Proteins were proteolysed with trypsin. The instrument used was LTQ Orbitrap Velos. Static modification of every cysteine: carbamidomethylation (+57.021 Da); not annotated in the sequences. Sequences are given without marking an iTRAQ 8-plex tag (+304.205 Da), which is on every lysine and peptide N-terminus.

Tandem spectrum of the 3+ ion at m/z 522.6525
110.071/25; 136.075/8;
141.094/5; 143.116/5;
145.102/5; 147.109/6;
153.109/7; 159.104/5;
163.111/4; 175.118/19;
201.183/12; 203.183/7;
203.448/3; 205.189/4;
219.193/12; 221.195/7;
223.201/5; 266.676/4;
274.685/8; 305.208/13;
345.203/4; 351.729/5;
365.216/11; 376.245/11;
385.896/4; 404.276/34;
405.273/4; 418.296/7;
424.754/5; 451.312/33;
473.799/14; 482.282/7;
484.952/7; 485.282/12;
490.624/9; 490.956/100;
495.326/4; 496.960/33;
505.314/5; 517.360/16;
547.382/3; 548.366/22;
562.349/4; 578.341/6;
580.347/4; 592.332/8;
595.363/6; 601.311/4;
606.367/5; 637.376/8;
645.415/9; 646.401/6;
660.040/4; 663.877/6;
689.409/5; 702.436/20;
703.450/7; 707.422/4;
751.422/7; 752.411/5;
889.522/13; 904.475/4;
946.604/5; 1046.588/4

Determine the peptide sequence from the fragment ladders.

The neutral mass of the precursor (m/z 522.6525, 3+) is 1564.936 Da.

Reading the y ions from the C-terminus, with water plus a proton (19.018) as the start:
y1 451.312: +432.294 = K(+304.21)
y 637.376: +186.064 = a mass that would fit W, or A + D, or E + G
y 751.422: +114.046 = N
From: last y ion; to: whole peptide (MH+); difference: 814.52 = a stretch of undetermined residues

Stepping through the b ions from the N-terminus, beginning from a proton (1.007):
b1 404.276: +403.269 = V with the terminal +304.21
b2 517.360: +113.084 = L/I
b3 645.415: +128.055 = Q
b4 702.436: +57.021 = G

b 702.436 plus y 751.422 differs from the neutral mass plus two protons by 113.09 = L/I

Result: VLQGLN<186.064>K, incomplete where a mass is shown. I and L are not distinguished.

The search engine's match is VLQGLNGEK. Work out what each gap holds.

The gap of 186.064 is GE, calculated 186.064.
The whole peptide comes to 1564.940 Da, against 1564.936 measured.

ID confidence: 99%
Peak annotations:
451.312: y1
637.376: y3
751.422: y4
404.276: b1
517.360: b2
645.415: b3
702.436: b4
562.349: y2-H2O
305.208: whole tag